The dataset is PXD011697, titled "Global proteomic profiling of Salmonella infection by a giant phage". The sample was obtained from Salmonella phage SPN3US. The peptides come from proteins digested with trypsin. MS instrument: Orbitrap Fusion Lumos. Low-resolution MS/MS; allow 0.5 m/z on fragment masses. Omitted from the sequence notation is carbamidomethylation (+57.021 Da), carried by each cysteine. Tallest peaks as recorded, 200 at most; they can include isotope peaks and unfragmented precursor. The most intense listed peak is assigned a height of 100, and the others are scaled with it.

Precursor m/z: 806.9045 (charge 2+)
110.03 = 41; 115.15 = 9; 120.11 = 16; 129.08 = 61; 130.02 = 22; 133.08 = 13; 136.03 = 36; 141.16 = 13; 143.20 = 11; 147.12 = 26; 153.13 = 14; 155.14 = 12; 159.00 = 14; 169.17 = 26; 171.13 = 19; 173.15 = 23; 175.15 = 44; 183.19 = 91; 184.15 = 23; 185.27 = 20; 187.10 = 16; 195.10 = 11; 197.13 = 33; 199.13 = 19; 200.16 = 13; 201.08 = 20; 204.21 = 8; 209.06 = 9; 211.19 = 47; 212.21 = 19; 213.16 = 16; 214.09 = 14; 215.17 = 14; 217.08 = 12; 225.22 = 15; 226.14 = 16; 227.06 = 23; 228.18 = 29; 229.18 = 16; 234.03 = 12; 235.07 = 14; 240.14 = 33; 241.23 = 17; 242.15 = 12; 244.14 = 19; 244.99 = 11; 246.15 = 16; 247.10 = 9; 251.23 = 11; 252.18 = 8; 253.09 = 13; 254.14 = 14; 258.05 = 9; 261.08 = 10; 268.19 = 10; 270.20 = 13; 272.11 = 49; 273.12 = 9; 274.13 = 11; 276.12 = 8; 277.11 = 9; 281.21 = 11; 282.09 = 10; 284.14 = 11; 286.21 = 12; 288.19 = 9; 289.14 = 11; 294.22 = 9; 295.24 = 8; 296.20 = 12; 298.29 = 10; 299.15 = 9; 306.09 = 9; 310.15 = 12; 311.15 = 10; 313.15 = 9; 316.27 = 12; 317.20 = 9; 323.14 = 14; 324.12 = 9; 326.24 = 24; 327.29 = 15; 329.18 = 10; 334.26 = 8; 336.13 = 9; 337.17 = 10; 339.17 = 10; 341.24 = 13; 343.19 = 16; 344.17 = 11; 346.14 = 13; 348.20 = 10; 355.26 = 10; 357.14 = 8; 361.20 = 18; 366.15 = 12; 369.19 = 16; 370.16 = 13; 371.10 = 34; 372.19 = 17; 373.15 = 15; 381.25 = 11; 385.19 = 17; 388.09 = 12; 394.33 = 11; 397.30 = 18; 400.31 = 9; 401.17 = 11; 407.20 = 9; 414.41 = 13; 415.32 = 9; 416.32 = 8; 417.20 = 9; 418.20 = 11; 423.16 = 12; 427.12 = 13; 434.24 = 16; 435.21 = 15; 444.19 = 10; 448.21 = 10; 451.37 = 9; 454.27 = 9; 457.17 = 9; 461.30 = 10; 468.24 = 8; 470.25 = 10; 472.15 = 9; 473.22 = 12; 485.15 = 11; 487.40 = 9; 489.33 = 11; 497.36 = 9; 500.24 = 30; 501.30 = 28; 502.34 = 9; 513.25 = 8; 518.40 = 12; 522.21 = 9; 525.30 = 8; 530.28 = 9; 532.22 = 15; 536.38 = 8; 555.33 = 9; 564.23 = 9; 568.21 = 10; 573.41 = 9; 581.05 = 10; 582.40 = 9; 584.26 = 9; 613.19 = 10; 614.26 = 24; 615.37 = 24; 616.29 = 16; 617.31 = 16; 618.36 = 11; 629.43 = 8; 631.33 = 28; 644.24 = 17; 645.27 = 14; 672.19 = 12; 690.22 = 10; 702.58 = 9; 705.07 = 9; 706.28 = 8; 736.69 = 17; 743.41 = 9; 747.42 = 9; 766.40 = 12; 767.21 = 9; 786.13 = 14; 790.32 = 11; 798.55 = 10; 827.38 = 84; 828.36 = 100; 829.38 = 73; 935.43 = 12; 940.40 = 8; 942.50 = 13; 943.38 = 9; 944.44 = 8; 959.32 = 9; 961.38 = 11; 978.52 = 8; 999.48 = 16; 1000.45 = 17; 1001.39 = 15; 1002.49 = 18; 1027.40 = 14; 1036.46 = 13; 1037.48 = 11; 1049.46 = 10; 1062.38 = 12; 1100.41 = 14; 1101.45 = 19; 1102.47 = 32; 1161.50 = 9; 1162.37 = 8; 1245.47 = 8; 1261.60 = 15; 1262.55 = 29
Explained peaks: 827.38 is y7, 175.15 is y1, 240.14 is b3, 500.24 is y4 or y9^2, 614.26 is b6, 615.37 is y5, 369.19 is y3-H2O, 999.48 is y9, 942.50 is y8, 270.20 is y2-H2O, 943.38 is y8 13C, 115.15 is a2, 288.19 is y2, 513.25 is b5
Proposed peptide: AAPLCTGDPDDLVLR [90%]
Mods: only the fixed ones
Molecular formula: C68H113N19O24S
Monoisotopic mass: 1611.7927 Da
Precursor error: +1.1 ppm
Intensity explained: 11%
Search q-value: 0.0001